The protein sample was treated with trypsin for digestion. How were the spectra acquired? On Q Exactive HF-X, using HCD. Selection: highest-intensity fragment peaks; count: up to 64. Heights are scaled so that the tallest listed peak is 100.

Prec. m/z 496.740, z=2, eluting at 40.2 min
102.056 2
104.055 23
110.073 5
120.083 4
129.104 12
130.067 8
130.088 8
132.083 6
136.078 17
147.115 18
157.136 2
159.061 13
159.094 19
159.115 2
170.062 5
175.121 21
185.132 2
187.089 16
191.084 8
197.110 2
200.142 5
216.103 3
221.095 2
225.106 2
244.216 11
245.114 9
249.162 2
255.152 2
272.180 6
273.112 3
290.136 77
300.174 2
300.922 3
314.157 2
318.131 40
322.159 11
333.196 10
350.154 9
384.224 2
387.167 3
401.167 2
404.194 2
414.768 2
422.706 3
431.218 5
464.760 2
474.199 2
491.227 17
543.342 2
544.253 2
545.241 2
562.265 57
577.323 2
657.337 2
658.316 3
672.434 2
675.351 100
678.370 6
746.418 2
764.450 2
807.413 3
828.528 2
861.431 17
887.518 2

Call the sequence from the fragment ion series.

The precursor is at m/z 496.740, its charge is 2+, and its neutral mass is 991.465 Da.

We read the y series from the C-terminus, starting from water plus a proton (19.018):
y1 175.121: +156.103 = R
y3 404.194: +229.073 = a mass that would fit D + N
y4 491.227: +87.033 = S
y5 562.265: +71.038 = A
y6 675.351: +113.086 = L/I
y7 861.431: +186.080 = W
MH+ exceeds the last y ion by 131.04, corresponding to M

Starting from a proton (1.007), the b series reads from the N-terminus:
b2 318.131: +317.124 = a mass that would fit M + W
b3 431.218: +113.087 = L/I

Reading, N- to C-terminus: MWLAS[gap 229.073]R (unresolved stretches are given as masses). Read L as L or I.

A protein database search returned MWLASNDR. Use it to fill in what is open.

Gap 229.073 -> ND (229.070)
The peptide's calculated mass is 991.455 Da.

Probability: 99%
Ions assigned: 175.121 (y1), 404.194 (y3), 491.227 (y4), 562.265 (y5), 675.351 (y6), 861.431 (y7), 318.131 (b2), 431.218 (b3), 387.167 (y3-17), 474.199 (y4-17), 544.253 (y5-18), 545.241 (y5-17), 657.337 (y6-18), 422.706 (y7-17^2), 290.136 (a2), 157.136 (internal-LA-28), 185.132 (internal-LA), 272.180 (internal-WL-28), 300.174 (internal-WL), 104.055 (M immonium), 159.094 (W immonium)